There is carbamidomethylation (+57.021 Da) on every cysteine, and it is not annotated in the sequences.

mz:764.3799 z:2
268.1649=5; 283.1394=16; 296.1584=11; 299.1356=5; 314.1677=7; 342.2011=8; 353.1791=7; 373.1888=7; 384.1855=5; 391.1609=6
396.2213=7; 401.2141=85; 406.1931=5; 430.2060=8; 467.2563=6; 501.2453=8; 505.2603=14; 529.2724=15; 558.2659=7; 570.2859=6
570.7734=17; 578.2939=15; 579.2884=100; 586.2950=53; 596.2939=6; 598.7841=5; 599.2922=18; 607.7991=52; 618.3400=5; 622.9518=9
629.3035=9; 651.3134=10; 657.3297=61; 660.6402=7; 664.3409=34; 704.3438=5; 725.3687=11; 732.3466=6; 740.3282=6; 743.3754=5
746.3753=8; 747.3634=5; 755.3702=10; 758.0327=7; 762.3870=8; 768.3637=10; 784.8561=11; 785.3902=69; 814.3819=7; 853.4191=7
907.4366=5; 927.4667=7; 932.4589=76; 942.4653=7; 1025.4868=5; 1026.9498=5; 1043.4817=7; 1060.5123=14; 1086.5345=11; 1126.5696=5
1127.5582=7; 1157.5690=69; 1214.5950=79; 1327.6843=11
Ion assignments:
268.16 int. LGP
283.14 int. GPQ
296.16 b3-H2O
314.17 b3
353.18 b4-H2O
373.19 int. PQF
384.19 y3-NH3
396.22 int. LGPQ
401.21 y3
430.21 int. GPQF
501.25 int. PQFQ
529.27 y4
570.29 y10-H2O²⁺
570.77 y10-NH3²⁺
578.29 b6-H2O
579.29 y10²⁺
586.30 y5
599.29 y11-NH3²⁺
607.80 y11²⁺
629.30 int. PQFQAG
657.33 y6
664.34 y12²⁺
725.37 b7-H2O
743.38 b7
755.37 parent-H2O²⁺
768.36 y7-NH3
785.39 y7
853.42 b8-H2O
932.46 y8
942.47 b9
1043.48 y9-NH3
1060.51 y9
1127.56 b11
1157.57 y10
1214.60 y11
1327.68 y12
Best match: EALGPQFQAGQPER
Match probability: 99%
PTMs: none
Elemental formula: C66H102N20O22
Monoisotopic mass: 1526.7478 Da
Error: -1.6 ppm
Intensity explained: 83%
Bond coverage: 10 of 13
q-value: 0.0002
From protein: Lipoprotein (MXAN_1539, Q1DC33)
Peptide ends: one end was not made by the enzyme
Residues whose order the peaks leave open: E1-A2, P12-R14

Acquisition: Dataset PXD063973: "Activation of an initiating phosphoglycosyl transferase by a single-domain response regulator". Sample species: Myxococcus xanthus DK 1622. Experimental condition: strain: DK1622 background; material: cells. Proteolysis: trypsin. Recorded with HCD fragmentation (instrument: Orbitrap Exploris 480).